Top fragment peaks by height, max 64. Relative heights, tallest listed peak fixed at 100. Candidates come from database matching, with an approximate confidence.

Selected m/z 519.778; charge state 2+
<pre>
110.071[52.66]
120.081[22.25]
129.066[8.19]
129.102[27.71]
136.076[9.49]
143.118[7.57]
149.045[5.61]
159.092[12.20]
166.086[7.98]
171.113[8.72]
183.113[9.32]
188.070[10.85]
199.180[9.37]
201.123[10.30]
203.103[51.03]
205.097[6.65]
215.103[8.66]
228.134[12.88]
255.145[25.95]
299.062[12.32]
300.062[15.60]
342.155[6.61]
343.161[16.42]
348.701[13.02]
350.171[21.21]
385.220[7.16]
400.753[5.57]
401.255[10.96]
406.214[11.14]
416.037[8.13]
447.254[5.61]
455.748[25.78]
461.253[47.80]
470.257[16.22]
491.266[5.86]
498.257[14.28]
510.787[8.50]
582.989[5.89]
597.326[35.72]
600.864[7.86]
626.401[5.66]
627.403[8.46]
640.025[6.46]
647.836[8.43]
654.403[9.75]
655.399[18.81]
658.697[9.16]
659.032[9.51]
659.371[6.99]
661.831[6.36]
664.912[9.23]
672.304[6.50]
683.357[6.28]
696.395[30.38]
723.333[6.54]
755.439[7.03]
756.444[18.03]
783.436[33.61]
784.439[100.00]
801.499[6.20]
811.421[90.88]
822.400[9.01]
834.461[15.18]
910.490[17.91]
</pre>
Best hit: GAVDVVRHW
Confidence: near certain
Other contenders: none found
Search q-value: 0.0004
Observed mass: 1037.541 Da
Stretches of unproven order: none
Peak annotations:
205.097 → y(1)
342.155 → y(2)
498.257 → y(3)
597.326 → y(4)
696.395 → y(5)
348.701 → y(5)++
811.421 → y(6)
406.214 → y(6)++
910.490 → y(7)
455.748 → y(7)++
491.266 → y(8)++
129.066 → b(2)
228.134 → b(3)
343.161 → b(4)
834.461 → b(8)
110.071 → imm. H
159.092 → imm. W

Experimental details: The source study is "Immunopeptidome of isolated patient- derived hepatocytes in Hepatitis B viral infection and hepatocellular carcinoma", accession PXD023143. The sample material stems from Homo sapiens. Conditions of this sample: extract: HLA-I bound peptides (immunoprecipitation). No digest: the peptides were measured without adding a protease. The spectra come from Orbitrap Fusion Lumos, and fragmentation was by HCD.